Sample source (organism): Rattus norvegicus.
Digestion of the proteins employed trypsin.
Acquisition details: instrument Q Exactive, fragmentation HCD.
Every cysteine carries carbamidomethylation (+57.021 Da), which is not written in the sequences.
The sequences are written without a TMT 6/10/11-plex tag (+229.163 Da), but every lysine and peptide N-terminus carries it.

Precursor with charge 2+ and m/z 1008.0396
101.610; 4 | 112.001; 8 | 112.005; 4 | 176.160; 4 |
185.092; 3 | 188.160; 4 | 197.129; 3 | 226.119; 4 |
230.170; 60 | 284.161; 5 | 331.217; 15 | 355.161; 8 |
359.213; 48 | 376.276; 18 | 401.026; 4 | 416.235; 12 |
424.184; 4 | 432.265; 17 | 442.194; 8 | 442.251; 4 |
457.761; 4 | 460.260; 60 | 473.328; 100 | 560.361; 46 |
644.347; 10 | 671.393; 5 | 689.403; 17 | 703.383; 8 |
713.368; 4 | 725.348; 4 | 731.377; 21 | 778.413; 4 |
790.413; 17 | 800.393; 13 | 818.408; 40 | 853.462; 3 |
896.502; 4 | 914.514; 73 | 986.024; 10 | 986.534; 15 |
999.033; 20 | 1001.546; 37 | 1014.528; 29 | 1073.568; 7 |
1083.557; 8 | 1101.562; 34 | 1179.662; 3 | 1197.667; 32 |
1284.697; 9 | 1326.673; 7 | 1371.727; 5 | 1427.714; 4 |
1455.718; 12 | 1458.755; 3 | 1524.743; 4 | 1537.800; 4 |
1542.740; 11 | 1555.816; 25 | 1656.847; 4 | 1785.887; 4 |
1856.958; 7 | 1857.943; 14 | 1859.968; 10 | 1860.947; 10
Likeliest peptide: ETPSSSPVSPQESPK - 99%
Chemical formula: C81[13C]8H145N19[15N]2O31
Calculated monoisotopic mass: 2014.0624 Da
Cleavages seen: 12 of 14
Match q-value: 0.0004
Measured neutral mass: 2014.065 Da
Order not shown by the fragments: P7-V8, P10-Q11
Fragment assignments:
473.33,y2
914.51,y6
460.26,b2
230.17,tag ion
359.21,b1
560.36,y3
818.41,b6
1001.55,y7
1101.56,b9
1197.67,y9
1014.53,b8
1555.82,y13
731.38,b5
999.03,prec-H2O 2+
376.28,y1
432.27,a2
790.41,a6
689.40,y4
331.22,a1
986.53,a8
800.39,b6-H2O
1455.72,b12
1542.74,b13
644.35,b4
1284.70,y10
703.38,a5
1083.56,b9-H2O
355.16,internal-PQE
442.19,internal-SPQE
1073.57,a9
1326.67,b11
671.39,y4-H2O
1371.73,y11
284.16,internal-SPV
1524.74,b13-H2O
226.12,internal-PQ
1537.80,y13-H2O
778.41,y13 2+
713.37,b5-H2O
442.25,b2-H2O
896.50,y6-H2O
1427.71,a12
1458.76,y12
185.09,internal-PS
1179.66,y9-H2O
197.13,internal-PV